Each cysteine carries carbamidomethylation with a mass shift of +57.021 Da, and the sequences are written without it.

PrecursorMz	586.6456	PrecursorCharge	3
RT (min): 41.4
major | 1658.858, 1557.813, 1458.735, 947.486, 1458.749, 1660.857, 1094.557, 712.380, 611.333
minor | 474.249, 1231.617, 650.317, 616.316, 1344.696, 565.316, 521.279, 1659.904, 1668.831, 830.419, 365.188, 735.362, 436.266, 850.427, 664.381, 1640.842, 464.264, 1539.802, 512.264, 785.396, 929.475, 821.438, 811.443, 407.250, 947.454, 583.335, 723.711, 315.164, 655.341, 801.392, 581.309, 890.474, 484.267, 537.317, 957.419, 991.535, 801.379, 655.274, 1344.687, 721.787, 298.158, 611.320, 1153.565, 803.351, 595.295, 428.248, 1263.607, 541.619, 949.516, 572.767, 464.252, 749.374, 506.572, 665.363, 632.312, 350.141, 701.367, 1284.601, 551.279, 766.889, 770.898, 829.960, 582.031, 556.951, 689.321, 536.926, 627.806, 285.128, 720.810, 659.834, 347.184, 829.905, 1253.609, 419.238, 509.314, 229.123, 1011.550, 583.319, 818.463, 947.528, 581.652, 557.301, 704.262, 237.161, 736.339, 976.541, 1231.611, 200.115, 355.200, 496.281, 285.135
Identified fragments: 521.279 is y4, 650.317 is y5, 749.374 is y6, 850.427 is y7, 947.486 is y8, 474.249 is y8(2+), 1094.557 is y9, 1231.617 is y10, 616.316 is y10(2+), 1344.696 is y11, 1458.735 is y12, 1557.813 is y13, 1658.858 is y14, 664.381 is b6, 811.443 is b7, 632.312 is y5-H2O, 929.475 is y8-H2O, 1539.802 is y13-H2O, 770.898 is y13-NH3(2+), 1640.842 is y14-H2O, 509.314 is b5-H2O, 890.474 is b8-H2O, 991.535 is b9-H2O, 496.281 is b9-H2O(2+), 285.135 is HF internal, 315.164 is TVN internal, 428.248 is TVNI internal, 464.264 is VNIH internal, 512.264 is NIHF internal
Candidate: VTVNIHFPTVEDMKK (very high, 99%)
Modified residues: none
Molecular formula: C79H128N20O23S
Mass error: -1.8 ppm
Share of listed intensity explained: 59%
Order not shown by the fragments: D12-K15

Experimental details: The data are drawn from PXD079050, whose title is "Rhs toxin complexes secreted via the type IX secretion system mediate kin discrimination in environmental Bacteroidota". The sample comes from Chryseobacterium nematophagum. The sample: material: culture supernatant (secreted proteins); genotype: wild type; time: overnight culture; extract: TCA precipitation. Protease used: trypsin. Data acquired on timsTOF HT.